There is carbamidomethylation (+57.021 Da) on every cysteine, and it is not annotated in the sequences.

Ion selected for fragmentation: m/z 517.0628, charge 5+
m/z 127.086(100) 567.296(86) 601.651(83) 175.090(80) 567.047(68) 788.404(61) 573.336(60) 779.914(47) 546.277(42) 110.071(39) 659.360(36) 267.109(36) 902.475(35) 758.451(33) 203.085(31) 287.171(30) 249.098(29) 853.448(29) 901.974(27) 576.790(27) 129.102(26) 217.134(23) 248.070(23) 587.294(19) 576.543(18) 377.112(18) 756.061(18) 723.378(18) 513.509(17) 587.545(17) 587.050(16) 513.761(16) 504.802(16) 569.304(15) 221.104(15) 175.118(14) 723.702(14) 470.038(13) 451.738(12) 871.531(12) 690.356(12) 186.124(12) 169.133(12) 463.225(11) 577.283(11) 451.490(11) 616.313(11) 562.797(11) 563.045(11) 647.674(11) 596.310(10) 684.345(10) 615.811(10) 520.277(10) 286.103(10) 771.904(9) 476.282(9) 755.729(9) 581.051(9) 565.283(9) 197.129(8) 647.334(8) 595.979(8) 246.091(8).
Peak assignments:
y1 175.118
y4 476.282
y5 573.336
y5²⁺ 287.171
y7 758.451
y8 871.531
y9²⁺ 504.802
y15²⁺ 779.914
y15³⁺ 520.277
y16²⁺ 853.448
y16³⁺ 569.304
y17²⁺ 901.974
y17³⁺ 601.651
y18³⁺ 647.334
y19³⁺ 690.356
y20³⁺ 723.378
y21³⁺ 755.729
b2 203.085
y3-H2O²⁺ 186.124
a2 175.090
immonium H 110.071
y18³⁺+i 647.674
y21³⁺+i 756.061
y17²⁺+i 902.475
Best hit: AMNPVEHPFGGGNHQHIGKPSTIR (99%)
Mods: none
Molecular formula: C112H173N37O32S
Specificity: one end was not made by the enzyme
Stretches of unproven order: A1-M2, G10-Q15, G18-K19, S21-I23

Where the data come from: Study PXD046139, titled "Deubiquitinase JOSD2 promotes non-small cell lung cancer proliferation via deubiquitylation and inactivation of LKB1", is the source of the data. The origin of the sample is Homo sapiens. The study asks how the deubiquitinase JOSD2 promotes non-small cell lung cancer growth, and it identifies LKB1 as a substrate whose kinase activity JOSD2 suppresses. Experimental condition: material: cell lysate affinity pull-down. Proteolytic enzyme: trypsin. Instrument used: Q Exactive Plus. Fragmentation used: HCD.